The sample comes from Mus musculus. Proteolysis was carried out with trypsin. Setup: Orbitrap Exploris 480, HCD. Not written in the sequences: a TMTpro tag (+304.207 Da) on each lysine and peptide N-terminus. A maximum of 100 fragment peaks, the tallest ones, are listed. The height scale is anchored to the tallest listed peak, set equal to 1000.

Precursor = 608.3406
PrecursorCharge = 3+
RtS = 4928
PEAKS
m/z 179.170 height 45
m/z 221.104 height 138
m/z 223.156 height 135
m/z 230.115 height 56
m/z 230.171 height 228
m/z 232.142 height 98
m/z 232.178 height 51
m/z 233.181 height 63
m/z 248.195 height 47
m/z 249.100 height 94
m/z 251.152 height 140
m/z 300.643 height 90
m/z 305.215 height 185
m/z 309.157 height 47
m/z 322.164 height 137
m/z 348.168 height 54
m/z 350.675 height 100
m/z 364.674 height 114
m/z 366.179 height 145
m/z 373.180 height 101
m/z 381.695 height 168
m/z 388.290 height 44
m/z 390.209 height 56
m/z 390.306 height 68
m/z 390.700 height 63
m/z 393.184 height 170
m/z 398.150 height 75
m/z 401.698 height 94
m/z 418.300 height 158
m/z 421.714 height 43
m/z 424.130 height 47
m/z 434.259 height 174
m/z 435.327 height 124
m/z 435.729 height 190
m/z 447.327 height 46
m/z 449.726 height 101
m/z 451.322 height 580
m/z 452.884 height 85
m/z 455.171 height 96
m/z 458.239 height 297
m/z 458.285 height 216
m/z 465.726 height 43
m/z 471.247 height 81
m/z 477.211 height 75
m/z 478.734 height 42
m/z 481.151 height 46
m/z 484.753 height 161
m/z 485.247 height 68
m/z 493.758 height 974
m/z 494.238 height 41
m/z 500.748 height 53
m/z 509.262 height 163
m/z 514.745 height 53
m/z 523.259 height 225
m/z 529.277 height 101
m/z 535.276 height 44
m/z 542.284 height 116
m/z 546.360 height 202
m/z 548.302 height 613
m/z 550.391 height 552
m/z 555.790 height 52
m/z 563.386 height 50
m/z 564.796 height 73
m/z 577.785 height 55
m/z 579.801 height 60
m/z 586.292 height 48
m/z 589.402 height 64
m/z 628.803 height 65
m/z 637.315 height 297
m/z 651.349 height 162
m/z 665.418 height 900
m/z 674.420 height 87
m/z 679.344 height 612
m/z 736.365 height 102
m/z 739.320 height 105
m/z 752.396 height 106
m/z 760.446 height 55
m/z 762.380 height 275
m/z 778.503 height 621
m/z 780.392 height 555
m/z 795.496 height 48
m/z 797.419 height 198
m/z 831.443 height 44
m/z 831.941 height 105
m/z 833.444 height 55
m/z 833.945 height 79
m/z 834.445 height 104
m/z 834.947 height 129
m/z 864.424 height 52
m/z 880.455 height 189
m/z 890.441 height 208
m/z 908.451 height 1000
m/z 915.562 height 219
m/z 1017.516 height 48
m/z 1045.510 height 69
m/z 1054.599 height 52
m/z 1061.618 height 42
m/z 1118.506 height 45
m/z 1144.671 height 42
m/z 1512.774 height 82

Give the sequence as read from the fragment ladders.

At charge 3+, a precursor m/z of 608.3406 gives a neutral mass of 1822.000 Da.

y ions, from the C-terminus, starting at water plus a proton (19.018):
y1 451.322: +432.304 = K(+304.21)
y2 550.391: +99.069 = V
y3 665.418: +115.027 = D
y4 778.503: +113.085 = L/I
y5 915.562: +137.059 = H
y7 1144.671: +229.109 = a gap (could be Q + T, in either order)
MH+ minus the last y ion: 678.34 = a gap of unknown composition

Stepping through the b ions from the N-terminus, beginning from a proton (1.007):
b1 434.259: +433.252 = E with the terminal +304.21
b2 548.302: +114.043 = N
b3 679.344: +131.042 = M
b4 780.392: +101.048 = T
b5 908.451: +128.059 = Q
b6 1045.510: +137.059 = H

The peptide matched here is ENMTQHLDVK; its mass is calculated as 1821.990 Da. Caveat: nothing in these steps tells L from I.

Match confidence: 99%
Peak annotations:
- 908.451: b5
- 665.418: y3
- 778.503: y4
- 548.302: b2
- 679.344: b3
- 451.322: y1
- 780.392: b4
- 550.391: y2
- 637.315: b8++
- 762.380: b4-H2O
- 523.259: b6++
- 915.562: y5
- 458.285: y5++
- 890.441: b5-H2O
- 880.455: a5
- 305.215: tag ion
- 434.259: b1
- 651.349: a3
- 366.179: int(HLD)
- 251.152: int(HL)
- 223.156: int(HL-CO)
- 752.396: a4
- 1045.510: b6
- 628.803: b8-NH3++
- 579.801: b7++
- 230.115: int(TQ)
- 514.745: b6-NH3++
- 1017.516: a6
- 1144.671: y7
- 494.238: int(QHLD)